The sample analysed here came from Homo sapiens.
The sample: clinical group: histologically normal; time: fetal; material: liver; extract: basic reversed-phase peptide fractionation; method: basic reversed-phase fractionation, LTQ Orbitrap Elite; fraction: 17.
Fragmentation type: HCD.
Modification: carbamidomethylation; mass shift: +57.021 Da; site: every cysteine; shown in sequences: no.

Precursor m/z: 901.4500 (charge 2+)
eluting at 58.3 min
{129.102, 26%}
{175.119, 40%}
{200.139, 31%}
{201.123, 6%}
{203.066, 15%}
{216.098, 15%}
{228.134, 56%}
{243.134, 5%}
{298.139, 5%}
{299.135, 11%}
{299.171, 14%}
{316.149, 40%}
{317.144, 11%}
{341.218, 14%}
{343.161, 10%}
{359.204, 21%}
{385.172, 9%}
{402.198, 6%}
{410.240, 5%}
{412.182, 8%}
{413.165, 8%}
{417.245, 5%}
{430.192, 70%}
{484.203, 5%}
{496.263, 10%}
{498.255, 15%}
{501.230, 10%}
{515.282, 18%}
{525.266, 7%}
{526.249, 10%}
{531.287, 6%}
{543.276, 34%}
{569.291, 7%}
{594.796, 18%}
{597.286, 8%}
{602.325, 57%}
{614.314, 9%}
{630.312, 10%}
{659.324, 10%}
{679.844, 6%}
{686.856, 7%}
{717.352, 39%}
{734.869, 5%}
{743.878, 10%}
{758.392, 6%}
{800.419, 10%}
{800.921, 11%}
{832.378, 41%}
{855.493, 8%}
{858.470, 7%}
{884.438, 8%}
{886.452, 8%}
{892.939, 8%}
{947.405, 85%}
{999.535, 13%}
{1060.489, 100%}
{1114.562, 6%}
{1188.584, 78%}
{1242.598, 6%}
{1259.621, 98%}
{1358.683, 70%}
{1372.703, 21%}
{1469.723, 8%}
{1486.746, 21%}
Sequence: SDINLAKIDDDANLER
Confidence: 99%
Other possibilities: none
Modifications: none; Chemical formula: C74H124N22O30; Calculated monoisotopic mass: 1800.8854 Da; Explained intensity: 79%; Bond coverage: 13 of 15; Observed mass: 1800.885 Da
Peak annotations:
{129.102, 26%} "unassigned"
{175.119, 40%} "y1"
{200.139, 31%} "int AK"
{201.123, 6%} "unassigned"
{203.066, 15%} "b2"
{216.098, 15%} "unassigned"
{228.134, 56%} "int IN"
{243.134, 5%} "int LE"
{298.139, 5%} "b3-H2O"
{299.135, 11%} "unassigned"
{299.171, 14%} "int NLA"
{316.149, 40%} "b3"
{317.144, 11%} "unassigned"
{341.218, 14%} "int INL"
{343.161, 10%} "int DIN"
{359.204, 21%} "unassigned"
{385.172, 9%} "unassigned"
{402.198, 6%} "a4"
{410.240, 5%} "unassigned"
{412.182, 8%} "b4-H2O"
{413.165, 8%} "b4-NH3"
{417.245, 5%} "y3"
{430.192, 70%} "b4"
{484.203, 5%} "unassigned"
{496.263, 10%} "unassigned"
{498.255, 15%} "unassigned"
{501.230, 10%} "unassigned"
{515.282, 18%} "a5"
{525.266, 7%} "b5-H2O"
{526.249, 10%} "b5-NH3"
{531.287, 6%} "y4"
{543.276, 34%} "b5"
{569.291, 7%} "unassigned"
{594.796, 18%} "y10++"
{597.286, 8%} "b6-NH3"
{602.325, 57%} "y5"
{614.314, 9%} "b6"
{630.312, 10%} "y11++"
{659.324, 10%} "unassigned"
{679.844, 6%} "unassigned"
{686.856, 7%} "y12++"
{717.352, 39%} "y6"
{734.869, 5%} "y13-H2O++"
{743.878, 10%} "y13++"
{758.392, 6%} "unassigned"
{800.419, 10%} "y14++"
{800.921, 11%} "y14++ isotope"
{832.378, 41%} "y7"
{855.493, 8%} "b8"
{858.470, 7%} "unassigned"
{884.438, 8%} "unassigned"
{886.452, 8%} "unassigned"
{892.939, 8%} "precursor-NH3++"
{947.405, 85%} "y8"
{999.535, 13%} "unassigned"
{1060.489, 100%} "y9"
{1114.562, 6%} "unassigned"
{1188.584, 78%} "y10"
{1242.598, 6%} "y11-NH3"
{1259.621, 98%} "y11"
{1358.683, 70%} "unassigned"
{1372.703, 21%} "y12"
{1469.723, 8%} "y13-NH3"
{1486.746, 21%} "y13"